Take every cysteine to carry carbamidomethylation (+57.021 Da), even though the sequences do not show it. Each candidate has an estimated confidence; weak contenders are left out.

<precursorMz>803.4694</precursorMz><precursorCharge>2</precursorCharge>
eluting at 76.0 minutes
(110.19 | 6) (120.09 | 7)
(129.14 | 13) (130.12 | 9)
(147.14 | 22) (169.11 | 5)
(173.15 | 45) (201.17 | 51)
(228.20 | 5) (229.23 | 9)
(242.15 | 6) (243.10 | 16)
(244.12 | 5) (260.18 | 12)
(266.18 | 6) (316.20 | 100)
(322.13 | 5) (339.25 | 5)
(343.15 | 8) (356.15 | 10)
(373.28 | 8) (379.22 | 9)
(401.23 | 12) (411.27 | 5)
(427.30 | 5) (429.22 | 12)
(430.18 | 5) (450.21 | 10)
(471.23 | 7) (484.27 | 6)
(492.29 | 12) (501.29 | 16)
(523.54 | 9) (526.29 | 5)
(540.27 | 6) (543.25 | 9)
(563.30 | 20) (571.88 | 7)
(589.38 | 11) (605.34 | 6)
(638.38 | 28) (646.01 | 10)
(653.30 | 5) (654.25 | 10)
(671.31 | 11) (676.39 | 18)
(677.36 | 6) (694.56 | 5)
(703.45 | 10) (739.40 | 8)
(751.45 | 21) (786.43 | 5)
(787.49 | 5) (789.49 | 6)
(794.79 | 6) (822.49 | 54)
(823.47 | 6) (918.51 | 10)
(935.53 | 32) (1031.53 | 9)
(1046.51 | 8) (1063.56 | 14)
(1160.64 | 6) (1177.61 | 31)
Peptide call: SLDINQIALHQLIK
Posterior probability: 0.99
Modifications: none; Calculated monoisotopic mass: 1604.9250 Da; Intensity explained: 72%; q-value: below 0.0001; Neutral mass: 1604.924 Da
Ions assigned: 316.20: b3, 822.49: y7, 201.17: b2, 173.15: a2, 935.53: y8, 1177.61: y10, 638.38: y5, 147.14: y1, 751.45: y6, 243.10: y2-NH3, 501.29: y4, 1063.56: y9, 129.14: y1-H2O, 429.22: b4, 401.23: a4, 260.18: y2, 589.38: y10^2, 671.31: b6, 703.45: y12^2, 646.01: y11^2, 654.25: b6-NH3, 918.51: y8-NH3, 356.15: y3-NH3, 543.25: b5, 373.28: y3, 242.15: y2-H2O, 110.19: H immonium, 823.47: y7 isotope, 1160.64: y10-NH3, 484.27: y4-NH3, 526.29: b5-NH3, 411.27: b4-H2O, 653.30: b6-H2O

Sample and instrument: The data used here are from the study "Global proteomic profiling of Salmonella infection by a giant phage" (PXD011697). Derived from Salmonella phage SPN3US. Peptides were produced with trypsin as the protease. Instrument | Orbitrap Fusion Lumos. Fragments were measured at unit resolution, so match them within 0.5 m/z.